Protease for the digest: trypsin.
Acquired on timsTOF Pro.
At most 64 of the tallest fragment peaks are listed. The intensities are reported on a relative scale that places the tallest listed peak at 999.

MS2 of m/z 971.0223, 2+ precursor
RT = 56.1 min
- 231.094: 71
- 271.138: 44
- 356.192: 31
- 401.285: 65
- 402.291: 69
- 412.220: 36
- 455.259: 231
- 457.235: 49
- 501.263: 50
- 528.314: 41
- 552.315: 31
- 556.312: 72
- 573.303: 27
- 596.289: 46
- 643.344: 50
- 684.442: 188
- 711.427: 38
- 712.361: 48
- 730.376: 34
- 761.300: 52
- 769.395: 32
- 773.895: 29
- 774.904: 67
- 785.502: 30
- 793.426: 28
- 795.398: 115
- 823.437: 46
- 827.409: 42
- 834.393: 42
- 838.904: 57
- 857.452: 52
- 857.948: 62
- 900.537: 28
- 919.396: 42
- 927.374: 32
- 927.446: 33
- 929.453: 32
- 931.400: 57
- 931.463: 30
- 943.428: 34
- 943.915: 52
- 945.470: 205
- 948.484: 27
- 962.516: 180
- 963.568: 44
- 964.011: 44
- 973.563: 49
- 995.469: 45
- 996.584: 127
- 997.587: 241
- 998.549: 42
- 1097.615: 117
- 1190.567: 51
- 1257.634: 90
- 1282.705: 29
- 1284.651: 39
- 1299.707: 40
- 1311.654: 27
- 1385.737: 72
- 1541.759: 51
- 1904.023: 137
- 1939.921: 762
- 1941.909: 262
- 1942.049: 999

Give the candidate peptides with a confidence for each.
AGVQVTSSNTPGGTPSVIIR (0.99)

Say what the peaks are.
{"y3": 401.285, "y6": 684.442, "y7": 785.502, "y10": 996.584, "y11": 1097.615, "y14": 1385.737, "y16²⁺": 793.426, "y17²⁺": 857.452, "b4": 356.192, "b5": 455.259, "b6": 556.312, "b7": 643.344, "b8": 730.376, "b10": 945.470, "b8-H2O": 712.361, "b10-H2O": 927.446, "a6": 528.314, "precursor-NH3²⁺": 962.516, "y17²⁺ 13C": 857.948}

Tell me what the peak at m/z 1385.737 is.
m/z 1385.737: y14, the last 14 residues (SSNTPGGTPSVIIR), charge 1+.

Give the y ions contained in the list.
y3, y6, y7, y10, y11, y14, y16 and y17.

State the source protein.
TonB-linked outer membrane protein, SusC/RagA family (SAMN05444388_10450, A0A1M5M556), residues 145 to 164.